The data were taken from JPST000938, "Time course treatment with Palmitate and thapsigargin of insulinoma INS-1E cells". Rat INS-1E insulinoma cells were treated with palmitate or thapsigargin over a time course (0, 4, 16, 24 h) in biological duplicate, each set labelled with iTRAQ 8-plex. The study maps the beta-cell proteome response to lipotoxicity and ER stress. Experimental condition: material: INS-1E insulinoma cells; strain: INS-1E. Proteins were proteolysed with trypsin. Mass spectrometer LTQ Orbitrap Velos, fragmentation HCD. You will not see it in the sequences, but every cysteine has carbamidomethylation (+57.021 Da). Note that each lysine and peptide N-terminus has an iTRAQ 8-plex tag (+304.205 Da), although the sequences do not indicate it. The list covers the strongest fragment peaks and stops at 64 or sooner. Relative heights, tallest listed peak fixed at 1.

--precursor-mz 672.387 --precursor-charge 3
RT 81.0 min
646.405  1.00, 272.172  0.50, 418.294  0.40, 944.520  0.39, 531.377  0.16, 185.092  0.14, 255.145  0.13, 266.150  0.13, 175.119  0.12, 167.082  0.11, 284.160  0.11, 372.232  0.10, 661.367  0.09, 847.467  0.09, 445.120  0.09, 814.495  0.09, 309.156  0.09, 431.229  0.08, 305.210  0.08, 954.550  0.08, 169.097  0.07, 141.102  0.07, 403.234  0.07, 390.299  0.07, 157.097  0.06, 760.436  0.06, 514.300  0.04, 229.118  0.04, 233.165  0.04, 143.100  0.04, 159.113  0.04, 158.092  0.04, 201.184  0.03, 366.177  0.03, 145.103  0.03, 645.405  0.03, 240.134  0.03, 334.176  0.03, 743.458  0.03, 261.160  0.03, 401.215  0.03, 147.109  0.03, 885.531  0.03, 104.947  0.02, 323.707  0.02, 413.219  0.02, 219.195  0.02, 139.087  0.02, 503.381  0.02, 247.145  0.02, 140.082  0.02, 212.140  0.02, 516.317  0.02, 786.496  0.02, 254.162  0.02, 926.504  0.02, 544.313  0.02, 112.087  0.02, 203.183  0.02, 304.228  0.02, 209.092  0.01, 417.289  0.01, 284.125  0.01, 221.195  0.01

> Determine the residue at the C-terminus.
Arginine, i.e. R.

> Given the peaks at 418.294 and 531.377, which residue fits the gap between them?
Peak-to-peak difference 113.083; matches leucine or isoleucine (L/I), residue mass 113.084.

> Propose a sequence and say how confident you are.
ILDPAASVPSVFIEPR
Confidence: almost certain, 99%

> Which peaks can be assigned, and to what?
m/z 646.41: b3
m/z 272.17: y2
m/z 418.29: b1
m/z 944.52: y8
m/z 531.38: b2
m/z 185.09: internal PS
m/z 255.15: y2-NH3
m/z 266.15: internal SVP-H2O
m/z 175.12: y1
m/z 167.08: internal PS-H2O
m/z 284.16: internal SVP
m/z 661.37: y5
m/z 847.47: y7
m/z 814.50: b5
m/z 431.23: internal PSVF
m/z 305.21: cleaved tag
m/z 954.55: b7-H2O
m/z 169.10: internal PA
m/z 141.10: internal PA-CO
m/z 390.30: a1
m/z 157.10: internal PS-CO
m/z 760.44: y6
m/z 514.30: y4
m/z 229.12: internal LD
m/z 233.17: internal FI-CO
m/z 158.09: y1-NH3
m/z 240.13: internal PAA
m/z 334.18: internal SVF
m/z 743.46: b4
m/z 261.16: internal FI
m/z 401.22: y3
m/z 885.53: b6
m/z 503.38: a2
m/z 247.15: internal VF
m/z 786.50: a5
m/z 254.16: y2-H2O
m/z 926.50: y8-H2O
m/z 544.31: internal PSVFI
m/z 112.09: imm. R-NH3
m/z 284.13: internal DPA